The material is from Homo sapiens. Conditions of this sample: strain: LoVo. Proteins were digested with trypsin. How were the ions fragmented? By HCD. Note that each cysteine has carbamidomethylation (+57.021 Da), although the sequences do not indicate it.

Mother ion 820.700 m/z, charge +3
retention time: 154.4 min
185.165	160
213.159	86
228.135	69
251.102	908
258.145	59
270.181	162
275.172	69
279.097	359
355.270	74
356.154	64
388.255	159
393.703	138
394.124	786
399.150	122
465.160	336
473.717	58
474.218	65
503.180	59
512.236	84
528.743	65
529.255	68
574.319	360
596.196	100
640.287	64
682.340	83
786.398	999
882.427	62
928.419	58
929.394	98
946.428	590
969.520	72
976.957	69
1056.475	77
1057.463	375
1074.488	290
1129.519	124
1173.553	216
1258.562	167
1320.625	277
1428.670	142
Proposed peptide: DYDAMGSQTK(+43.01)FVQCPDGELQK (0.98)
Mods: carbamylation on K10; Elemental formula: C103H158N28O38S2; Cleavages seen: 12 of 20; Protein match: RuvB-like 2 (RUVBL2, Q9Y230); Position in protein: 214-234; Taxon: Homo sapiens; Precursor neutral mass: 2459.078 Da; Order not shown by the fragments: D1-Y2, G6-K10, P15-D16, G17-E18, Q20-K21
Assignments:
185.165	160 "?"
213.159	86 "?"
228.135	69 "internal VQ"
251.102	908 "a2"
258.145	59 "y2-NH3"
270.181	162 "?"
275.172	69 "y2"
279.097	359 "b2"
355.270	74 "?"
356.154	64 "?"
388.255	159 "y3"
393.703	138 "y7^2+"
394.124	786 "b3"
399.150	122 "internal PDGE"
465.160	336 "b4"
473.717	58 "y8^2+"
474.218	65 "y8^2+ isotope"
503.180	59 "?"
512.236	84 "internal PDGEL"
528.743	65 "y9-H2O^2+"
529.255	68 "?"
574.319	360 "y5"
596.196	100 "b5"
640.287	64 "?"
682.340	83 "?"
786.398	999 "y7"
882.427	62 "?"
928.419	58 "y8-H2O"
929.394	98 "y8-NH3"
946.428	590 "y8"
969.520	72 "?"
976.957	69 "?"
1056.475	77 "y9-H2O"
1057.463	375 "y9-NH3"
1074.488	290 "y9"
1129.519	124 "?"
1173.553	216 "y10"
1258.562	167 "?"
1320.625	277 "y11"
1428.670	142 "?"